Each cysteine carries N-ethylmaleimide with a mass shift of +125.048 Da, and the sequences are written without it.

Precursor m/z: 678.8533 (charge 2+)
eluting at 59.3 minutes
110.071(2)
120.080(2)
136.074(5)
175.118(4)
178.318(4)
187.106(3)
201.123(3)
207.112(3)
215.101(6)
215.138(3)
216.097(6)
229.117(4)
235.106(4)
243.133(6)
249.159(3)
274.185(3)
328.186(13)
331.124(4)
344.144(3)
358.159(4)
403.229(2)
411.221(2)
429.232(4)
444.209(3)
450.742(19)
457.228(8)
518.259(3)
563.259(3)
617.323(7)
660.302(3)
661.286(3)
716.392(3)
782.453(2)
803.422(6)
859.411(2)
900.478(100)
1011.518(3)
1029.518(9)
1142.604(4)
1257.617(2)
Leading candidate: VDLEPSVVDEVR - very high
Chemical formula: C58H97N15O22; Precursor error: -0.9 ppm; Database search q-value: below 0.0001; Observed mass: 1355.692 Da; Termini: one end was not made by the enzyme
Fragment matches:
110.071(2) (unassigned)
120.080(2) (unassigned)
136.074(5) (unassigned)
175.118(4) (y(1))
178.318(4) (unassigned)
187.106(3) (a(2))
201.123(3) (int(DL-CO))
207.112(3) (unassigned)
215.101(6) (b(2))
215.138(3) (int(LE-CO))
216.097(6) (unassigned)
229.117(4) (int(DL))
235.106(4) (unassigned)
243.133(6) (int(LE))
249.159(3) (unassigned)
274.185(3) (y(2))
328.186(13) (b(3))
331.124(4) (unassigned)
344.144(3) (int(VDE))
358.159(4) (int(DLE))
403.229(2) (y(3))
411.221(2) (unassigned)
429.232(4) (a(4))
444.209(3) (unassigned)
450.742(19) (y(8)++)
457.228(8) (b(4))
518.259(3) (y(4))
563.259(3) (unassigned)
617.323(7) (y(5))
660.302(3) (unassigned)
661.286(3) (unassigned)
716.392(3) (y(6))
782.453(2) (unassigned)
803.422(6) (y(7))
859.411(2) (unassigned)
900.478(100) (y(8))
1011.518(3) (unassigned)
1029.518(9) (y(9))
1142.604(4) (y(10))
1257.617(2) (y(11))

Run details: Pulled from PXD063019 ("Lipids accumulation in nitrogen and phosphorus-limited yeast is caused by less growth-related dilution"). Species in the dataset: Yarrowia lipolytica and Rhodotorula toruloides. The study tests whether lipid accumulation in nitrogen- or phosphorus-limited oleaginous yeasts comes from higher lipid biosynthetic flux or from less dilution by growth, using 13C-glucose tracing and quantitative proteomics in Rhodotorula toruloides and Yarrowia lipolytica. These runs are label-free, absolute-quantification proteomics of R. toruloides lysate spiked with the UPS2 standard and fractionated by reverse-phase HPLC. The sample: strain: IFO0880; material: cells; method: label-free data-dependent acquisition, Orbitrap Fusion Lumos. Proteins were subjected to digestion with trypsin. Precursors were fragmented using HCD.